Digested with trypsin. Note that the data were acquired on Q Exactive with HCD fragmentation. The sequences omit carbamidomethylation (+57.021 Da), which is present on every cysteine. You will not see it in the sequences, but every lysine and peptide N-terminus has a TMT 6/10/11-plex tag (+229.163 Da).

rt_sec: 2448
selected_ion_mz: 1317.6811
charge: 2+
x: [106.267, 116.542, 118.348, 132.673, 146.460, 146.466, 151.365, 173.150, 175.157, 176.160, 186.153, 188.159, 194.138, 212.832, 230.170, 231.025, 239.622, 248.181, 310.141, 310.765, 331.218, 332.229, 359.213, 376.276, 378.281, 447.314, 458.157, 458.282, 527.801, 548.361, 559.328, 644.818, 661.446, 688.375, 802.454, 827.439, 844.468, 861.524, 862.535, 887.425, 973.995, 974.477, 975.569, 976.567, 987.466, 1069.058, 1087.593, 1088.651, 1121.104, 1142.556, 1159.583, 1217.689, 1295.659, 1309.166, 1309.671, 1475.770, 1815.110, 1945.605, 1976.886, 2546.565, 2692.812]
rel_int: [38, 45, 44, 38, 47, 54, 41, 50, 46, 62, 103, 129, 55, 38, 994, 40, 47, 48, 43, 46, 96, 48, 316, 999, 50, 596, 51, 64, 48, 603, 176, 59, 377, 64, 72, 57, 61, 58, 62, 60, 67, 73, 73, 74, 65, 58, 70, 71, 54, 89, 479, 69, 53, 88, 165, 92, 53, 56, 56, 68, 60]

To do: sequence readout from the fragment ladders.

Precursor (2+) at m/z 1317.6811: neutral mass 2633.348 Da.

The y-ion series, read from the C-terminus, with a start of 19.018 (water plus a proton):
y1 376.276: +357.258 = K(+229.16)
y2 447.314: +71.038 = A
y3 548.361: +101.047 = T
y4 661.446: +113.085 = L/I
y6 861.524: +200.078 = possibly A + E
y7 975.569: +114.045 = N
y8 1088.651: +113.082 = L/I
y9 1217.689: +129.038 = E
y11 1475.770: +258.081 = a gap consistent with E + E
How far from the last y ion to MH+? 1158.58 = a gap of unknown composition

b ladder as read from the N-terminus, with a proton (1.007) as the base:
b1 359.213: +358.206 = E with the terminal +229.16
b2 458.282: +99.069 = V
b3 559.328: +101.046 = T
b4 688.375: +129.047 = E
b5 844.468: +156.093 = R
b? 1159.583: +315.115 = possibly E + W

Together the steps give EVTER{315.115}{258.081}ELN{200.078}LTAK, with each open stretch written as its mass. Read L as L or I.

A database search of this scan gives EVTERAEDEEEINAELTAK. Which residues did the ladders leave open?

AED weighs 315.107, for the gap of 315.115.
EE weighs 258.085, for the gap of 258.081.
AE weighs 200.080, for the gap of 200.078.
Its calculated mass is 2633.344 Da, and the precursor gives 2633.348.

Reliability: 0.99
Marked peaks: 376.276 = y1; 230.170 = cleaved tag; 548.361 = y3; 447.314 = y2; 1159.583 = b8; 661.446 = y4; 359.213 = b1; 559.328 = b3; 1309.671 = precursor-NH3²⁺ iso1; 331.218 = a1; 1475.770 = y11; 1142.556 = b8-NH3; 1309.166 = precursor-NH3²⁺; 976.567 = y7 iso1; 975.569 = y7; 1088.651 = y8; 1217.689 = y9; 973.995 = y15²⁺; 987.466 = b15²⁺; 688.375 = b4; 458.282 = b2; 862.535 = y6 iso1; 844.468 = b5; 887.425 = b13²⁺; 644.818 = b9²⁺; 861.524 = y6; 827.439 = b5-NH3